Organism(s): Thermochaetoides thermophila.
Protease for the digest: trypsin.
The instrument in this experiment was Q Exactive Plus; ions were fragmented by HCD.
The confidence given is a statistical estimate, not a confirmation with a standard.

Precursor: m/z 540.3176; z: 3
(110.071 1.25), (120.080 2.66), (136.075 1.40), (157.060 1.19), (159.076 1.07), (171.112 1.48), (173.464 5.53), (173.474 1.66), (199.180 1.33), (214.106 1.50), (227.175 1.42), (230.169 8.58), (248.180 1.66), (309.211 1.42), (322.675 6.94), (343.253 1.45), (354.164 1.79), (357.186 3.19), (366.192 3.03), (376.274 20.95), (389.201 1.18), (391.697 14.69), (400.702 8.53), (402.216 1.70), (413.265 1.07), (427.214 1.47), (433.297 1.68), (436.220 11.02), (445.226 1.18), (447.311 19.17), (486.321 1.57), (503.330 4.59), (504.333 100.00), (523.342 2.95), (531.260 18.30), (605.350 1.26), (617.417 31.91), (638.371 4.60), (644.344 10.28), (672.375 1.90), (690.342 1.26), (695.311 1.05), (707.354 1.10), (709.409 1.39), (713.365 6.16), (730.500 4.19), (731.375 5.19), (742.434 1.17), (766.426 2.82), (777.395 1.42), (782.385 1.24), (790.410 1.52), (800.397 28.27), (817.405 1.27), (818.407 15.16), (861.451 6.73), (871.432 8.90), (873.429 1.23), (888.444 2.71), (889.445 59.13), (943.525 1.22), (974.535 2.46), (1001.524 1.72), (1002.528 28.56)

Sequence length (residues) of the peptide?
Length: 12 residues.

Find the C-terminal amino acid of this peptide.
K (lysine).

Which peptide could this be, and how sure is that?
(+229.16)-GDELSSALLGAK(+229.16)
Confidence: 0.99

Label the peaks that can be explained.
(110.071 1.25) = ?, (120.080 2.66) = ?, (136.075 1.40) = ?, (157.060 1.19) = ?, (159.076 1.07) = internal SA, (171.112 1.48) = internal LG, (173.464 5.53) = ?, (173.474 1.66) = ?, (199.180 1.33) = internal LL-CO, (214.106 1.50) = ?, (227.175 1.42) = internal LL, (230.169 8.58) = tag ion, (248.180 1.66) = ?, (309.211 1.42) = y(4)^2, (322.675 6.94) = ?, (343.253 1.45) = ?, (354.164 1.79) = ?, (357.186 3.19) = ?, (366.192 3.03) = ?, (376.274 20.95) = y(1), (389.201 1.18) = ?, (391.697 14.69) = ?, (400.702 8.53) = ?, (402.216 1.70) = b(2), (413.265 1.07) = ?, (427.214 1.47) = ?, (433.297 1.68) = ?, (436.220 11.02) = ?, (445.226 1.18) = ?, (447.311 19.17) = y(2), (486.321 1.57) = y(3)-H2O, (503.330 4.59) = ?, (504.333 100.00) = y(3), (523.342 2.95) = ?, (531.260 18.30) = b(3), (605.350 1.26) = ?, (617.417 31.91) = y(4), (638.371 4.60) = ?, (644.344 10.28) = b(4), (672.375 1.90) = ?, (690.342 1.26) = ?, (695.311 1.05) = ?, (707.354 1.10) = ?, (709.409 1.39) = ?, (713.365 6.16) = b(5)-H2O, (730.500 4.19) = y(5), (731.375 5.19) = b(5), (742.434 1.17) = ?, (766.426 2.82) = ?, (777.395 1.42) = ?, (782.385 1.24) = ?, (790.410 1.52) = a(6), (800.397 28.27) = b(6)-H2O, (817.405 1.27) = ?, (818.407 15.16) = b(6), (861.451 6.73) = a(7), (871.432 8.90) = b(7)-H2O, (873.429 1.23) = ?, (888.444 2.71) = ?, (889.445 59.13) = b(7), (943.525 1.22) = ?, (974.535 2.46) = a(8), (1001.524 1.72) = ?, (1002.528 28.56) = b(8)

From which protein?
Oxidoreductase-like protein (CTHT_0050220, G0SBG8, Chaetomium thermophilum), residues 527 to 538.

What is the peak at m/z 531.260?
That's b(3) at m/z 531.260, in other words the first 3 residues (GDE), charge 1+.

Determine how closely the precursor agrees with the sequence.
From the calculated m/z, 540.3187, an error of -2.1 ppm follows.